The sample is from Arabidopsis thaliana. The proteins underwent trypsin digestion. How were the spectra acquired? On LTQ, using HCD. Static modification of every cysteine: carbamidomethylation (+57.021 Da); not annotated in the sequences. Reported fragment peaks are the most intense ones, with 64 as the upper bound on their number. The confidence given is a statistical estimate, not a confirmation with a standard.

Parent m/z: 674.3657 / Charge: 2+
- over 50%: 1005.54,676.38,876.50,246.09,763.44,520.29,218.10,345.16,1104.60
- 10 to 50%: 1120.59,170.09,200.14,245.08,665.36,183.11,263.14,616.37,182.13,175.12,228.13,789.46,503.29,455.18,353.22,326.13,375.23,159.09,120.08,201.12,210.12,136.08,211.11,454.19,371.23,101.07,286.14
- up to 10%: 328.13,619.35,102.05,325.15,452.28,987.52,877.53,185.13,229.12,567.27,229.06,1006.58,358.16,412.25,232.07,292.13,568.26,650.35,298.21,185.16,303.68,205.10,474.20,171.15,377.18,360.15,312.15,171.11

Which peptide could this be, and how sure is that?
QVDEIFIQSIR [near certain]

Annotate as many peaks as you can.
101.07 = a1, 102.05 = immonium E, 120.08 = immonium F, 175.12 = y1, 200.14 = a2, 210.12 = b2-H2O, 211.11 = b2-NH3, 228.13 = b2, 325.15 = b3-H2O, 326.13 = b3-NH3, 358.16 = DEI internal, 375.23 = y3, 454.19 = b4-H2O, 455.18 = b4-NH3, 503.29 = y4, 567.27 = b5-H2O, 568.26 = b5-NH3, 616.37 = y5, 665.36 = parent-H2O(2+), 763.44 = y6, 1120.59 = y9

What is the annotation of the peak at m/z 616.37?
Assignment for m/z 616.37: y5, i.e. the last 5 residues (IQSIR), charge 1+.

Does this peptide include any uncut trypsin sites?
Zero.

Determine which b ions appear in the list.
b2.